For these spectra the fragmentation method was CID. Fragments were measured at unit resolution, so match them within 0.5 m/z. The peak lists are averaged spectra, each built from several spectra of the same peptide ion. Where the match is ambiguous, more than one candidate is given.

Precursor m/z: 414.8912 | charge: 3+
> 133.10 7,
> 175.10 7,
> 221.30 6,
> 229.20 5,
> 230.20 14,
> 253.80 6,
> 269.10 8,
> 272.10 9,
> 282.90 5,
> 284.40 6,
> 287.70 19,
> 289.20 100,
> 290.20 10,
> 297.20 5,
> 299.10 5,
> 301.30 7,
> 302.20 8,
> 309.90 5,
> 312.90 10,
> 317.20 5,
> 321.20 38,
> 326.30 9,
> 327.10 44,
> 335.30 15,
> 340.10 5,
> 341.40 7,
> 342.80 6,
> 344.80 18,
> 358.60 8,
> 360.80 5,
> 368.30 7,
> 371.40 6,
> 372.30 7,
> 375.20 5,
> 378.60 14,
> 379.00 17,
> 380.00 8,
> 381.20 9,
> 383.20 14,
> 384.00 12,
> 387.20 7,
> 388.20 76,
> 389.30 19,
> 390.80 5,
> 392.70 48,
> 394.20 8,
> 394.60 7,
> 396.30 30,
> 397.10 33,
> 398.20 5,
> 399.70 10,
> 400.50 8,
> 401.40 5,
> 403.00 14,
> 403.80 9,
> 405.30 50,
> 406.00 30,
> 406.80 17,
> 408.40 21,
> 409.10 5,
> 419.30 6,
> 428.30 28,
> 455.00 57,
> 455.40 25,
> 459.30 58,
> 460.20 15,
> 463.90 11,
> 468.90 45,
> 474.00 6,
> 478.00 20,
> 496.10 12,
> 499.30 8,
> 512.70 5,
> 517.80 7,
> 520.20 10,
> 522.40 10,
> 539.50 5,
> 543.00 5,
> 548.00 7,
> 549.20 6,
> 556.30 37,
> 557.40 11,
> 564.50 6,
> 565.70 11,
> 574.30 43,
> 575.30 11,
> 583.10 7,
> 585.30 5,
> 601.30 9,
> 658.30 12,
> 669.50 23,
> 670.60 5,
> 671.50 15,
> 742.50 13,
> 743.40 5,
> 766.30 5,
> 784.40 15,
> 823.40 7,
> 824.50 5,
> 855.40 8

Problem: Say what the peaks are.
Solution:
175.10  y1
289.20  y2
388.20  y3
459.30  y4
230.20  y4(2+)
574.30  y5
287.70  y5(2+)
556.30  b5
784.40  b7
392.70  b7(2+)
855.40  b8
428.30  b8(2+)
478.00  b9(2+)
326.30  b6-H2O(2+)
468.90  b9-H2O(2+)
381.20  a4
335.30  b6(2+) or y6-H2O(2+)
389.30  y3 isotope
460.20  y4 isotope
557.40  b5 isotope
575.30  y5 isotope

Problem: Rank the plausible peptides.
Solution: LSHAFLDAVNR (0.99)

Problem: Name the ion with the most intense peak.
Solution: Ion: y2. m/z: 289.20. Corresponds to the last 2 residues (NR), charge 1+.

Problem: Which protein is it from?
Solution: E3 ubiquitin-protein ligase ptr1 (ptr1, O13834), residues 572 to 582.